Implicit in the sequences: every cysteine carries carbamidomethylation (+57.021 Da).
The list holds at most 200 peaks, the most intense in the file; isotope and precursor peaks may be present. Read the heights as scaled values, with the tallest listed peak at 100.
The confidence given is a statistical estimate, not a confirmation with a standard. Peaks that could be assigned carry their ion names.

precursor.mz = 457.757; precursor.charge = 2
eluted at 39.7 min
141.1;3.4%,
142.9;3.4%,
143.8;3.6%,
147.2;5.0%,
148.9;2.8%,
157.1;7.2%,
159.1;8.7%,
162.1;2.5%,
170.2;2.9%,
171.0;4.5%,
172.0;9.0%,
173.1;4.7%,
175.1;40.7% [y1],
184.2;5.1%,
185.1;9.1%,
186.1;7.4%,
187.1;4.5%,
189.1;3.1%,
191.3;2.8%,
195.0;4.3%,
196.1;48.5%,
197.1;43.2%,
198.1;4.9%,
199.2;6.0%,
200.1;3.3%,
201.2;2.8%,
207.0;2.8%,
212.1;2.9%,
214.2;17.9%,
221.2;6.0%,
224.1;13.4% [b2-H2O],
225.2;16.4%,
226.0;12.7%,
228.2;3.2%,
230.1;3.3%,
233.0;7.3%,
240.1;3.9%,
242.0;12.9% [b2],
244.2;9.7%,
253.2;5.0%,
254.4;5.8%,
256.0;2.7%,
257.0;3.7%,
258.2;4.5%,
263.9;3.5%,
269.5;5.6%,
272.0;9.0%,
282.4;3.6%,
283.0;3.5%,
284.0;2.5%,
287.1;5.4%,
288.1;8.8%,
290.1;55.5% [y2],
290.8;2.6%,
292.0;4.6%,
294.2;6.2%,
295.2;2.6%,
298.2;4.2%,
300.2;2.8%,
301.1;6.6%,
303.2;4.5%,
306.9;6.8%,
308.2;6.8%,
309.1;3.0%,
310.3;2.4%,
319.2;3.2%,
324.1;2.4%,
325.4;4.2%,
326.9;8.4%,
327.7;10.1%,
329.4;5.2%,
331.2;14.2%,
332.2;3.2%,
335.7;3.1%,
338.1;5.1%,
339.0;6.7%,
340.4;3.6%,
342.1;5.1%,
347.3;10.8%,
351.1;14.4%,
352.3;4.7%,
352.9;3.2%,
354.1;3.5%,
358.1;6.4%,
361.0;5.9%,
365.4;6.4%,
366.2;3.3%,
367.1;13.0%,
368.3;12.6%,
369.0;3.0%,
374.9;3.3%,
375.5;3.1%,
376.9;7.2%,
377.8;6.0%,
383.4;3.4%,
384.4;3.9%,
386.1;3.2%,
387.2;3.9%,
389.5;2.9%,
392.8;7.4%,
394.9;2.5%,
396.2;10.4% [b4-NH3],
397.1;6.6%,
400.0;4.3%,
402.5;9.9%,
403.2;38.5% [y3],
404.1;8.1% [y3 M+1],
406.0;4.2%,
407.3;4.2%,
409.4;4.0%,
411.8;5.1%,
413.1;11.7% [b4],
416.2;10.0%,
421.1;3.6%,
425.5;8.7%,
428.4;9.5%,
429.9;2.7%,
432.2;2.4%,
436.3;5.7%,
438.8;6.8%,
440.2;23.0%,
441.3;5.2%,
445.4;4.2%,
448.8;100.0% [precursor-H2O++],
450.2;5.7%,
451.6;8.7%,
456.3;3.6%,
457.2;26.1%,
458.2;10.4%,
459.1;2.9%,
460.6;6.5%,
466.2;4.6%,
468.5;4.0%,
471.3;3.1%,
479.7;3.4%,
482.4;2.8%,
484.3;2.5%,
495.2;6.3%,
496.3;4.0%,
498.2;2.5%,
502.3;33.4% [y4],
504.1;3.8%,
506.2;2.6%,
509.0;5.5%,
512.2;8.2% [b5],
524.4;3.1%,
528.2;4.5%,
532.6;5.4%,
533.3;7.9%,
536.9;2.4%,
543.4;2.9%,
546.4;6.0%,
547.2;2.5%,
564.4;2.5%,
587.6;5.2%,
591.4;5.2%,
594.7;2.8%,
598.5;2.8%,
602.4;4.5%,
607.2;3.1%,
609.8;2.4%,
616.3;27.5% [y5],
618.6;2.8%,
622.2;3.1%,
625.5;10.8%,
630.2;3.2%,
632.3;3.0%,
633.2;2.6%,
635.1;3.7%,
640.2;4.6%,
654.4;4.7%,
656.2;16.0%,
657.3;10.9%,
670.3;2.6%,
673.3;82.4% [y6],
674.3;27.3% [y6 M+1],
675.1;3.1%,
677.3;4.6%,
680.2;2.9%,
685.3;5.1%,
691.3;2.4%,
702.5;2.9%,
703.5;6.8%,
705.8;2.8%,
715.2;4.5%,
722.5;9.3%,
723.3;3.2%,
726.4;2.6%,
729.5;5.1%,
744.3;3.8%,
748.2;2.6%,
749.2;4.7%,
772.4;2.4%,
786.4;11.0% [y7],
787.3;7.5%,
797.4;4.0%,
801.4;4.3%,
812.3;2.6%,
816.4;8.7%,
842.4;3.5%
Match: QLGNVIDR
Confidence in the match: 0.99
Chemical formula: C38H67N13O13
Theoretical neutral mass: 913.4981 Da
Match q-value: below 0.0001
Taxon: Filifactor alocis
Precursor neutral mass: 913.499 Da
Order not shown by the fragments: none

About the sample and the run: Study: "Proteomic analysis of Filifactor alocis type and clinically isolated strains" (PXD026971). The sample derives from Filifactor alocis. Conditions of this sample: material: cells; medium: fastidious anaerobe agar; time: 3 days; extract: tryptic digest (PreOmics iST). Digest: trypsin. The instrument in this experiment was Orbitrap Fusion; ions were fragmented by HCD. Expect fragment mass errors of up to 0.5 m/z.